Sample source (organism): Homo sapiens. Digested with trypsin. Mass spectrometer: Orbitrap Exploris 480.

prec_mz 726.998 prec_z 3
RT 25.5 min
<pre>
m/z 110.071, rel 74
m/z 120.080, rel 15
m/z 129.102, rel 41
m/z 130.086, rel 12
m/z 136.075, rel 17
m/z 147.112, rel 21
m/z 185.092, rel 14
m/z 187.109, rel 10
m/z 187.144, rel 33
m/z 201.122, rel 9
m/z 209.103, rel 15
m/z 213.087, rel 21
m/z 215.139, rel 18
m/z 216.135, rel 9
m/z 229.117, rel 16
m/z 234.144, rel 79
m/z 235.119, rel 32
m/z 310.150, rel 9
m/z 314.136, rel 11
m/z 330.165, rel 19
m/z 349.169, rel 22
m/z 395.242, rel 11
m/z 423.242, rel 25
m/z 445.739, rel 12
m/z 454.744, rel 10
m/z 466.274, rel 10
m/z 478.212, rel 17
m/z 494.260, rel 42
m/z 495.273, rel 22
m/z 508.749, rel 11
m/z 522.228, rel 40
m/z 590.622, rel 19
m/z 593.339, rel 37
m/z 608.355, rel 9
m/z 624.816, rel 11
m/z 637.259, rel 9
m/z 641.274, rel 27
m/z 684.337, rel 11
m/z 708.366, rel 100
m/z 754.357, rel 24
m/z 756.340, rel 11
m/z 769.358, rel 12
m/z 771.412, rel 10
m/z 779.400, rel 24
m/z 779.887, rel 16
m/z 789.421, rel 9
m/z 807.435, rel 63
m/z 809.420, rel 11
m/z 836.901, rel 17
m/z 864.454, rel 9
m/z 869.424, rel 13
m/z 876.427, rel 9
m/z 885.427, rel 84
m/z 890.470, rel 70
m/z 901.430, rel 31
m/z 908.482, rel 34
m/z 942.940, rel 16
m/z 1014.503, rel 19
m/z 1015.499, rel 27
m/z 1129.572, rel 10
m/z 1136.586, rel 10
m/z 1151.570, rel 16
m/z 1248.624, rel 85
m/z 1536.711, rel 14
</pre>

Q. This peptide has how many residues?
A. 18 residues long.

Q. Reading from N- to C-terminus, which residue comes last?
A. K = lysine.

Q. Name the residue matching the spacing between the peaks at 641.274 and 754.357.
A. The two peaks differ by 113.083; this matches leucine or isoleucine (L/I), residue mass 113.084.

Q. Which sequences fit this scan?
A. T[Phospho]LDPDTAHPHLFLYEDSK
Match probability: 0.95

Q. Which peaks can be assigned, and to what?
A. y10 (1248.624), y15++ (885.427), y2 (234.144), imm H (110.071), y1-H2O (129.102), internal-PDTAH (522.228), internal-HP (235.119), y7 (901.430), y5 (641.274), y6 (754.357), y3 (349.169), internal-PHLF (495.273), y1 (147.112), internal-DP (213.087), y8 (1014.503), y15+++ (590.622), y14++ (836.901), imm Y (136.075), y4 (478.212), y16++ (942.940), y9 (1151.570), internal-LD (229.117), internal-AH (209.103), imm F (120.080), internal-DP-CO (185.092), y1-NH3 (130.086), internal-PDT (314.136), y11-H2O++ (684.337), y10++ (624.816), internal-PHLFLY (771.412), y2-H2O (216.135), y15-H2O++ (876.427), internal-TAH (310.150), internal-LD-CO (201.122), internal-PHLFL (608.355)